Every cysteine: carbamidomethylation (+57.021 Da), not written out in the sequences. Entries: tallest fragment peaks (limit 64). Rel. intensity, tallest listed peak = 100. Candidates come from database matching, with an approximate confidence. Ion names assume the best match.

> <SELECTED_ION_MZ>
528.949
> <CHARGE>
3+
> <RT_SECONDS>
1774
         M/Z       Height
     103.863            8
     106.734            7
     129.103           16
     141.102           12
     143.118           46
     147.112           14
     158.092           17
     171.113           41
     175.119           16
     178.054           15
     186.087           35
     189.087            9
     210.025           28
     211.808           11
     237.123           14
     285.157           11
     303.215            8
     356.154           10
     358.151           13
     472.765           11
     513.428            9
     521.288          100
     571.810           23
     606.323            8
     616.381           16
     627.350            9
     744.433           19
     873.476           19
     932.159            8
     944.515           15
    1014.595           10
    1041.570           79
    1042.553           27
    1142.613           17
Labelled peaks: y(1) +R at 175.119; y(2) +K at 303.215; y(5) +AEL at 616.381; y(6) +Q at 744.433; y(7) +E at 873.476; y(8) +A at 944.515; y(8) 2+ at 472.765; y(9) +P at 1041.570; y(9) 2+ at 521.288; y(10) +T at 1142.613; y(10) 2+ at 571.810; b(2) +VA at 171.113; b(3) +N at 285.157; y(1)-NH3 at 158.092; y(11)-H2O 2+ at 606.323; a(2) at 143.118; AN internal at 186.087; ST internal at 189.087
ID: VANASTPAEQAELKR (confidence 99%)
PTMs: none
Molecular formula: C66H113N21O24
Calculated monoisotopic mass: 1583.8267 Da
Stretches of unproven order: V1-A2, A4-S5, A11-L13

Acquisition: Proteolysis: trypsin. The peptide ions were fragmented by HCD; the mass spectrometer was Q Exactive.